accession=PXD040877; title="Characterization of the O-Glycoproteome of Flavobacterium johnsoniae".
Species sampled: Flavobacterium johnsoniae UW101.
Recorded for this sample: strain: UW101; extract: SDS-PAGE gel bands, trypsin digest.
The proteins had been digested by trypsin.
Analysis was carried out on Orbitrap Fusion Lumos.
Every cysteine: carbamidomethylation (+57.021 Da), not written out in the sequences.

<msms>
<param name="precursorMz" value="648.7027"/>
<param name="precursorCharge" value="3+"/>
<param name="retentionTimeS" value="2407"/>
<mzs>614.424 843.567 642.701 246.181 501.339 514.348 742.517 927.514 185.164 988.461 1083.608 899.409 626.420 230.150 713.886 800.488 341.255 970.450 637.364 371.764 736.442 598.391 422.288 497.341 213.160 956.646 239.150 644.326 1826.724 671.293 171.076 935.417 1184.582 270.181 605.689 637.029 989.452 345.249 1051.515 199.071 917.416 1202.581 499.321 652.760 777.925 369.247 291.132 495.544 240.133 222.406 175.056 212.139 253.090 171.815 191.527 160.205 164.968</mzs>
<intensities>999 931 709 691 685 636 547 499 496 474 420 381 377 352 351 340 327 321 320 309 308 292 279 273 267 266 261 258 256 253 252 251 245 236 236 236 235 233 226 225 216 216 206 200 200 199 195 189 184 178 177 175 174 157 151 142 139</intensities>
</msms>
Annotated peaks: 246.181: y2 +VK, 345.249: y3 +V, 501.339: y5 +GV, 614.424: y6 +L, 742.517: y7 +K, 371.764: y7²⁺, 843.567: y8 +T, 422.288: y8²⁺, 956.646: y9 +L, 514.348: y10²⁺ +A, 736.442: y14²⁺, 800.488: y15²⁺ +K, 605.689: y17³⁺ +SQ, 917.416: b8, 988.461: b9 +A, 1202.581: b11 +LT, 199.071: b2-H2O, 671.293: b6-H2O, 899.409: b8-H2O, 970.450: b9-H2O, 1184.582: b11-H2O, 642.701: prec-H2O³⁺, 212.139: int. TK-H2O, 230.150: int. TK, 270.181: int. LGV, 369.247: int. LGVV
Assignment: ESQKDTLDALTKLGVVVK
Estimated confidence: 0.99
PTMs: none
Matched intensity: 57%
Bonds covered: 11 of 17
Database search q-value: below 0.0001
Organism: Flavobacterium johnsoniae
Precursor neutral mass: 1943.086 Da
Residues whose order the peaks leave open: S2-Q3, D5-D8, G14-V15, V17-K18